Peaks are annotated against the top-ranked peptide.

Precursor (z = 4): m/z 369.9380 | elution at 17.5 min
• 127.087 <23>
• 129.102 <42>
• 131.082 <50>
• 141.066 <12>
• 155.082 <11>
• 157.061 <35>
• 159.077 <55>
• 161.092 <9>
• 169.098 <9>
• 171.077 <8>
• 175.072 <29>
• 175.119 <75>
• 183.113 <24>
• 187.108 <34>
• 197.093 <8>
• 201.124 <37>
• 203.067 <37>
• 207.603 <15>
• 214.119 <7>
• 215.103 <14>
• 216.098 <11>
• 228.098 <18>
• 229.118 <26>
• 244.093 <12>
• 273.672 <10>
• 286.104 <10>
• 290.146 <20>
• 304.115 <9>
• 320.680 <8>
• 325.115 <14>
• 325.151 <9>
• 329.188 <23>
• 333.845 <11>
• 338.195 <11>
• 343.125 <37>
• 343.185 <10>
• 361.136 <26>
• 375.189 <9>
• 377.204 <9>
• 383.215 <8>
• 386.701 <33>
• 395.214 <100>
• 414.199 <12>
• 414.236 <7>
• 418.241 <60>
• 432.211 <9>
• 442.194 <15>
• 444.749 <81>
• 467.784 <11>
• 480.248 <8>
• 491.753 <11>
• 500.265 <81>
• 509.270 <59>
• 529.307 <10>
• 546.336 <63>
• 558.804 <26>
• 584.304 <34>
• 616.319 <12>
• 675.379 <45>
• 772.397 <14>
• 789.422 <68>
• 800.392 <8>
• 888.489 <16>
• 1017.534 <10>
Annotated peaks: 175.119 y1 +R, 290.146 y2 +D, 418.241 y3 +K, 546.336 y4 +K, 273.672 y4++, 675.379 y5 +E, 338.195 y5++, 789.422 y6 +N, 395.214 y6++, 888.489 y7 +V, 444.749 y7++, 1017.534 y8 +E, 509.270 y8++, 558.804 y9++ +V, 616.319 y10++ +D, 159.077 b2 +GT, 361.136 b4 +SD, 529.307 y4-NH3, 329.188 y5-H2O++, 772.397 y6-NH3, 386.701 y6-NH3++, 500.265 y8-H2O++, 141.066 b2-H2O, 228.098 b3-H2O, 343.125 b4-H2O, 442.194 b5-H2O, 131.082 a2, 175.072 SD-CO internal, 187.108 DV-CO internal, 201.124 VE-CO internal, 203.067 SD internal, 214.119 VN internal, 215.103 DV internal, 216.098 NE-CO internal, 229.118 VE internal, 244.093 NE internal, 286.104 TSD-H2O internal, 304.115 TSD internal
Peptide call: GTSDVEVNEKKDR [secure]
Modified residues: none | Molecular formula: C59H101N19O25 | Calculated mass: 1475.7216 Da | Mass error: +0.9 ppm | Share of listed intensity explained: 78% | Organism: Homo sapiens | Measured neutral mass: 1475.723 Da | Order taken from the database: G1-T2

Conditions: Origin (species): Homo sapiens. Sample conditions: clinical group: histologically normal; time: fetal; material: gut; extract: basic reversed-phase peptide fractionation; method: basic reversed-phase fractionation, LTQ Orbitrap Elite; fraction: 01. Which fragmentation method? HCD.